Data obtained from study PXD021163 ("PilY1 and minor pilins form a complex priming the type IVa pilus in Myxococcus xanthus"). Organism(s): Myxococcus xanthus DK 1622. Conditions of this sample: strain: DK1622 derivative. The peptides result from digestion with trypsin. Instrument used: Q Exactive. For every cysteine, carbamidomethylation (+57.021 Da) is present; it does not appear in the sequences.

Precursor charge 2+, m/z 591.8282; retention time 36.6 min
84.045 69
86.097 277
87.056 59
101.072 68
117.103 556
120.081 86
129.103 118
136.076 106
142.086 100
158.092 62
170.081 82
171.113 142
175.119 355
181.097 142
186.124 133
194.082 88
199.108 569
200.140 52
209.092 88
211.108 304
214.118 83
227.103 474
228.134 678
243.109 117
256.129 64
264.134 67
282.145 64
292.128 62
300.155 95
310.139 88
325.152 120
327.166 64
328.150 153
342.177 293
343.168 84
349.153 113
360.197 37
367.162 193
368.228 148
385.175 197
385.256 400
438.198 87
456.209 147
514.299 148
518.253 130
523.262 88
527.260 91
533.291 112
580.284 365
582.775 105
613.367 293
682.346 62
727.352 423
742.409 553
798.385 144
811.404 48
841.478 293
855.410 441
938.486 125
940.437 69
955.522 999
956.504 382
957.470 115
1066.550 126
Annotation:
- 84.045: Imm-E-H2O
- 86.097: Imm-L/I
- 87.056: Imm-N
- 101.072: Imm-Q
- 158.092: y1-NH3
- 175.119: y1
- 186.124: NV-CO internal
- 199.108: EP-CO internal
- 200.140: a2
- 209.092: EP-H2O internal
- 211.108: b2-NH3
- 214.118: NV internal
- 227.103: EP internal
- 228.134: b2
- 243.109: QN internal
- 325.152: b3-NH3
- 342.177: b3
- 368.228: y3-NH3
- 385.256: y3
- 514.299: y4
- 533.291: y9-H2O++
- 613.367: y5
- 742.409: y6
- 841.478: y7
- 938.486: y8-NH3
- 955.522: y8
- 1066.550: y9-NH3
Match: VQNVEVEPLR (confidence 0.99)
Elemental formula: C51H87N15O17
Monoisotopic mass: 1181.6404 Da
Error: +1.2 ppm
Cleavages seen: 7 of 9
From protein: General secretion pathway protein D (gspD, Q1D9E0)
Location: 177-186
Observed mass: 1181.642 Da
Order not fixed by the main ion series: V1-Q2, P8-L9